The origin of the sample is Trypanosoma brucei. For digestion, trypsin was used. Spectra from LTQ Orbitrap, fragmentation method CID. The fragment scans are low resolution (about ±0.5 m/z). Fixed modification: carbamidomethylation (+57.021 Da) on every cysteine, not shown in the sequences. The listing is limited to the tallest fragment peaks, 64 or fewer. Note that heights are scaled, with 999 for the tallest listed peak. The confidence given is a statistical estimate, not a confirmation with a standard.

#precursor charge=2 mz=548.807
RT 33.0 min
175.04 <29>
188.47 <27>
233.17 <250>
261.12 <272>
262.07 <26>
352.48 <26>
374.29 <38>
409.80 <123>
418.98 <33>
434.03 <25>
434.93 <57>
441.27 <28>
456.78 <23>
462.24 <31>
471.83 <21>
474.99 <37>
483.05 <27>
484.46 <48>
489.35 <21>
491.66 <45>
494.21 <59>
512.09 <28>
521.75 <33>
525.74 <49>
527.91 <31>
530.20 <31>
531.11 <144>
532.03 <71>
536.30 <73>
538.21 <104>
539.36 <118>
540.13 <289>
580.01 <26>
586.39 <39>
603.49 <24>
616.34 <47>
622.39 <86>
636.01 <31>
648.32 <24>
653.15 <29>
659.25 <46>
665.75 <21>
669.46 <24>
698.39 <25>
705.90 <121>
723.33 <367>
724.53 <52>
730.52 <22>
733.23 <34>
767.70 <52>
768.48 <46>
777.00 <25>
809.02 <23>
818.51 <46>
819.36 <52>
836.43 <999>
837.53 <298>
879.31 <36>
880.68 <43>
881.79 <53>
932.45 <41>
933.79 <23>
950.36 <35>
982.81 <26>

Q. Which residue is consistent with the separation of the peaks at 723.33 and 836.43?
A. Taking the difference yields 113.10, in agreement with leucine or isoleucine (L/I), residue mass 113.08.

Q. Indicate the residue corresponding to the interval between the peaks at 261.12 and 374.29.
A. The distance between the peaks is 113.17, which fits the residue mass of leucine or isoleucine (L/I), 113.08.

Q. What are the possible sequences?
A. FILTQEFAK
Confidence: almost certain
Close rivals: none

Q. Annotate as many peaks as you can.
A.
* 233.17 = a2
* 261.12 = b2
* 374.29 = b3
* 409.80 = y7-H2O++
* 494.21 = y4
* 586.39 = b5-NH3
* 622.39 = y5
* 723.33 = y6
* 818.51 = y7-H2O
* 819.36 = y7-NH3
* 836.43 = y7
* 837.53 = y7 M+1

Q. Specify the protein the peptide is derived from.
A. Putative DEAD-box RNA helicase HEL64 (HEL64, Q26696), residues 324 to 332.